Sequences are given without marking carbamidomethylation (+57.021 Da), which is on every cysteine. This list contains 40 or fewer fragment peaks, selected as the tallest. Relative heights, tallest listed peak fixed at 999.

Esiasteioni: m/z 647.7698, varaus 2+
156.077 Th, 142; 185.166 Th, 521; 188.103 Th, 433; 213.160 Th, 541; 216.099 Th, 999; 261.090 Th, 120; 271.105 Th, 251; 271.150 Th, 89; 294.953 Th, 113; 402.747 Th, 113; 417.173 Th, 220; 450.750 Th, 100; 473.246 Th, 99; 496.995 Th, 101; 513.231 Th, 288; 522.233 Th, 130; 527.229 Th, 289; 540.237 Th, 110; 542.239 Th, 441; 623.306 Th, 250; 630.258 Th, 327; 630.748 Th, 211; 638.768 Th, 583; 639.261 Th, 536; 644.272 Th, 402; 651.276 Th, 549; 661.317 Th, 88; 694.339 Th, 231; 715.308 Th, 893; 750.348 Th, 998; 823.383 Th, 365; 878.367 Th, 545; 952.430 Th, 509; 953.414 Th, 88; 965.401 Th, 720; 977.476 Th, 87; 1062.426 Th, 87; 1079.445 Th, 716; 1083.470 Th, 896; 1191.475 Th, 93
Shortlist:
#1 NTNSYAMELDH (90%)
Modified residues: none
Formula: C53H79N15O21S
Precursor mass error: -3.5 ppm
Matched intensity: 52%
Bond coverage: 8 of 10
Neutral mass: 1293.525 Da
Fragment assignments: 156.077 [y1], 188.103 [a2], 216.099 [b2], 261.090 [internal-ME], 271.105 [y2], 417.173 [b4], 513.231 [y4], 638.768 [parent-18^2], 639.261 [parent-17^2], 644.272 [y5], 651.276 [b6], 715.308 [y6], 878.367 [y7], 965.401 [y8], 1062.426 [y9-17], 1079.445 [y9]

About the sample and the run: The sample was obtained from Homo sapiens. Fragmentation technique: HCD.